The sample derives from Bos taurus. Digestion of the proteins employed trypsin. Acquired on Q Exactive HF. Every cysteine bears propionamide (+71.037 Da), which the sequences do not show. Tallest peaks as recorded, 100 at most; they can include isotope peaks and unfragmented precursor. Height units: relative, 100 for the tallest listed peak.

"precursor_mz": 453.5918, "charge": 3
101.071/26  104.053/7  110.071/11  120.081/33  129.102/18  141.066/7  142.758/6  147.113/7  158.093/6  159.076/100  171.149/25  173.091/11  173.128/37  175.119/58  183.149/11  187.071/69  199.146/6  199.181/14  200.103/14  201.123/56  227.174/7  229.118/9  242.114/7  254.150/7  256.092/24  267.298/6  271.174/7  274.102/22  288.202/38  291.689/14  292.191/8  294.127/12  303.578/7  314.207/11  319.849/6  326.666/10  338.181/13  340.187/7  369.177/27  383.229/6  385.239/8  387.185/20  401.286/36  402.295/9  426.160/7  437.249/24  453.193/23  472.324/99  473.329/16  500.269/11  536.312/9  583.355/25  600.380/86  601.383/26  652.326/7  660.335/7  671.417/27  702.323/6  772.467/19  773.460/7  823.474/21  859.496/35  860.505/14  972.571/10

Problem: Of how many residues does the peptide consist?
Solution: Residues: 13.

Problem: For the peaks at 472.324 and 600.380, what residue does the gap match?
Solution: Measured gap 128.056 versus residue mass 128.059: a match to glutamine (Q).

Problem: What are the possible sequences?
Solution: DASLLSTAQALLR
Confidence: confident

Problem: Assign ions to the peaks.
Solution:
ion	m/z
y1	175.119
y2	288.202
y3	401.286
y4	472.324
y5	600.380
y6	671.417
y7	772.467
y8	859.496
y9	972.571
b2	187.071
b3	274.102
b4	387.185
b5	500.269
y1-NH3	158.093
y2-NH3	271.174
y5-NH3	583.355
b3-H2O	256.092
b4-H2O	369.177
a2	159.076
int. TA	173.091
int. SL-CO	173.128
int. LL-CO	199.181
int. AQ	200.103
int. SL	201.123
int. LL	227.174
int. SLL	314.207
imm(Q)	101.071
y4 isotope	473.329
y5 isotope	601.383
y8 isotope	860.505

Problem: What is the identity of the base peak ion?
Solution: Identity of m/z 159.076: a2 - the first 2 residues (DA), charge 1+, minus CO.